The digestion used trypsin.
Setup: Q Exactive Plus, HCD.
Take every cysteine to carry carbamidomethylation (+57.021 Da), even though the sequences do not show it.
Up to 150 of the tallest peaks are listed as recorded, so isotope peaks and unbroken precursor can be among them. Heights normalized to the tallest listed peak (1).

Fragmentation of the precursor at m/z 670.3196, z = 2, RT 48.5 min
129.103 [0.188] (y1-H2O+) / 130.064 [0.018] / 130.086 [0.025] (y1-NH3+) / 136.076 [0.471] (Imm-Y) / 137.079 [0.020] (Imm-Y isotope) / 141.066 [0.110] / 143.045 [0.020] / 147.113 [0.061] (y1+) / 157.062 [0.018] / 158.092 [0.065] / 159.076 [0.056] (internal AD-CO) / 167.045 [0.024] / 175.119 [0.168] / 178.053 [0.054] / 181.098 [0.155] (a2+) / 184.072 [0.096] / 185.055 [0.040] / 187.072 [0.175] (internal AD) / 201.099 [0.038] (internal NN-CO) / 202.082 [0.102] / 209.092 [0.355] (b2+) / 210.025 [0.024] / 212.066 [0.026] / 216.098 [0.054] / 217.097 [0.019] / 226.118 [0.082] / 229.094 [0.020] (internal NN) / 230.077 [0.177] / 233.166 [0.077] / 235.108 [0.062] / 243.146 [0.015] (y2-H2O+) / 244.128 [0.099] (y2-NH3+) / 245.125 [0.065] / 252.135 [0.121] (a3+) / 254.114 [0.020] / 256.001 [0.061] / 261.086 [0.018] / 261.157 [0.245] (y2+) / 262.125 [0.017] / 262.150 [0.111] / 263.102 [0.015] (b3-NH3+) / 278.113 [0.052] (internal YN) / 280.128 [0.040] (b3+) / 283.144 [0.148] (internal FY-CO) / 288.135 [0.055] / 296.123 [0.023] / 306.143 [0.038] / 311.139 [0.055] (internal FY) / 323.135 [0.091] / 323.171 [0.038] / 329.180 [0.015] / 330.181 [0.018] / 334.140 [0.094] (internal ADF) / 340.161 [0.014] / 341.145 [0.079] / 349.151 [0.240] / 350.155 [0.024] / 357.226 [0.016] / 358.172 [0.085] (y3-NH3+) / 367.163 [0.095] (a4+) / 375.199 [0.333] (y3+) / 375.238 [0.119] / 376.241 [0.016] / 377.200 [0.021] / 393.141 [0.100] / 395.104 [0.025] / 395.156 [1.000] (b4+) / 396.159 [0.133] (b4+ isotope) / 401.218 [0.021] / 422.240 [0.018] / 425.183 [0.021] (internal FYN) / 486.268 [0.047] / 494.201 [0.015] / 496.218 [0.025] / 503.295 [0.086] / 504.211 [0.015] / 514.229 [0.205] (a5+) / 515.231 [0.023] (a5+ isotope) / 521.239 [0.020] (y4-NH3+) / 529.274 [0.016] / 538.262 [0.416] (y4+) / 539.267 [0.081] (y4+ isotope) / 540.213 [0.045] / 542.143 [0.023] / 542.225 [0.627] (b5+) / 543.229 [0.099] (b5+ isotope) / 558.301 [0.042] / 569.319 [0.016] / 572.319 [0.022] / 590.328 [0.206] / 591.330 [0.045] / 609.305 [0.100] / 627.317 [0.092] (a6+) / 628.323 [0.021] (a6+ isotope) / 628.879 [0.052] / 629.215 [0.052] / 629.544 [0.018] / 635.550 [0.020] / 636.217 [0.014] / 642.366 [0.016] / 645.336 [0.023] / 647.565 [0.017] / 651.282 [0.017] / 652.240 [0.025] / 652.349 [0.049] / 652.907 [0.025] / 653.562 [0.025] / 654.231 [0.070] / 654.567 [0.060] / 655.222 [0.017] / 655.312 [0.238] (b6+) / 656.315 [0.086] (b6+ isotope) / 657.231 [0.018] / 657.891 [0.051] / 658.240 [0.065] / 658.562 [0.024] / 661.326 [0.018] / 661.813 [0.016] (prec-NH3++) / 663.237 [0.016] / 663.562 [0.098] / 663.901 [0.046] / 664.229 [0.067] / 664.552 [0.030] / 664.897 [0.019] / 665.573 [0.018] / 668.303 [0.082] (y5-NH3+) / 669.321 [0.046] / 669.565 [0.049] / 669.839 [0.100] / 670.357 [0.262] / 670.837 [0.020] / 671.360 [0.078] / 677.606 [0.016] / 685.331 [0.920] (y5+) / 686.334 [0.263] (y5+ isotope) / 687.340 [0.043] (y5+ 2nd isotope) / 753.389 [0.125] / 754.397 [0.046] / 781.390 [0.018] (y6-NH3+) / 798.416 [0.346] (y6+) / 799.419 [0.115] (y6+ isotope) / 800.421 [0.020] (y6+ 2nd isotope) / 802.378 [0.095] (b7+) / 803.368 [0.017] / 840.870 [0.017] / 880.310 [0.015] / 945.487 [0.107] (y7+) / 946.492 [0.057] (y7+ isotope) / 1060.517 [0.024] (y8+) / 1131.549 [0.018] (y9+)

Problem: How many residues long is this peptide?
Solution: Number of residues: 11.

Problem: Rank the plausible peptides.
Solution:
1. (pyro)-QPADFIFYNNK - almost certain

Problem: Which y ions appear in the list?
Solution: y1, y2, y3, y4, y5, y6, y7, y8 and y9.

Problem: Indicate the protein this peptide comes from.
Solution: cAMP-binding protein 2 (capB, P34122), residues 148 to 158.